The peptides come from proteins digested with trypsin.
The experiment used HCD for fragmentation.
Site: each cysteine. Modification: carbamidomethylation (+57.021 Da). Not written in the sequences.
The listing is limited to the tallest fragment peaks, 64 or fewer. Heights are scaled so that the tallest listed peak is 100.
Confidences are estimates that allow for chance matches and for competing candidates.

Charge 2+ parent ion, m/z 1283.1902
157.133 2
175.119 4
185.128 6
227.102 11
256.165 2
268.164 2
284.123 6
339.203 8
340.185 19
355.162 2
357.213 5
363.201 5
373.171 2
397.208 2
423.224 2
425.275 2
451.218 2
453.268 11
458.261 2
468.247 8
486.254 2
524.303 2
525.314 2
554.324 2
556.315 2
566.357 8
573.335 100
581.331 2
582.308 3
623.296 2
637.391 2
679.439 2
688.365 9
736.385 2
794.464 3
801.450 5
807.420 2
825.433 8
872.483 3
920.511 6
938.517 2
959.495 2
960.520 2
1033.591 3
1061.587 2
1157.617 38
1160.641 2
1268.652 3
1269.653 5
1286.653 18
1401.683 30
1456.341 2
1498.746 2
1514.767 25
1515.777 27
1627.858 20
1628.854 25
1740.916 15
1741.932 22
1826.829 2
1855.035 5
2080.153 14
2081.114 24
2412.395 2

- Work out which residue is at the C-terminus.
  Arginine, i.e. R.

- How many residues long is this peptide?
  Length: 24 residues.

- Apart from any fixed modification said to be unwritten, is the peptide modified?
  No.

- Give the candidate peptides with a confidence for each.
  ALATEPEILLLDEPTSALDPISTR (prob. 99%)

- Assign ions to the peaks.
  {"a2": 157.133, "y1": 175.119, "b2": 185.128, "internal EP": 227.102, "b3": 256.165, "b4-H2O": 339.203, "internal PEI": 340.185, "b4": 357.213, "y3": 363.201, "internal ALDP": 397.208, "internal PEIL": 453.268, "a5": 458.261, "b5-H2O": 468.247, "b5": 486.254, "y5-NH3": 556.315, "internal PEILL": 566.357, "y5": 573.335, "internal PEILLL": 679.439, "y6": 688.365, "y7": 801.450, "b8-H2O": 807.420, "b8": 825.433, "y8": 872.483, "b9-H2O": 920.511, "b9": 938.517, "b10-H2O": 1033.591, "y11": 1157.617, "y12-H2O": 1268.652, "y12": 1286.653, "y13": 1401.683, "y14": 1514.767, "y14 isotope": 1515.777, "y15": 1627.858, "y15 isotope": 1628.854, "y16": 1740.916, "y16 isotope": 1741.932}